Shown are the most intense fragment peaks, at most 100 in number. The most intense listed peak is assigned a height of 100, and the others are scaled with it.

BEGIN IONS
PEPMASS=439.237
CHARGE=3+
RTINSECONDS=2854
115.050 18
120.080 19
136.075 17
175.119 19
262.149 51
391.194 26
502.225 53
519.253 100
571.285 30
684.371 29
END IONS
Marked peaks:
mz,ion
175.12,y1
262.15,y2
391.19,y3
519.25,y4
571.29,b4
684.37,b5
502.23,y4-NH3
Likeliest peptide: K[+114.0429]QAEILQESR (99%)
Mods: a diglycine remnant of ubiquitin on K1 | Calculated mass: 1314.6892 Da | Bonds covered: 6 of 9 | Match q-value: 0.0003 | From protein: Tubulin-specific chaperone A (TBCA, O75347) | Species: Homo sapiens | Precursor neutral mass: 1314.689 Da

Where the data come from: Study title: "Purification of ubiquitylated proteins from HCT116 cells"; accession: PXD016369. Source organism: Homo sapiens. Experimental condition: strain: HCT116; material: cells; health: colon carcinoma; treatment: untreated; dose: 0 M; time: 0 min; extract: di-Gly peptide enrichment of TUBE-captured ubiquitylated proteins. The digest was prepared with trypsin. Note that the instrument was Q Exactive.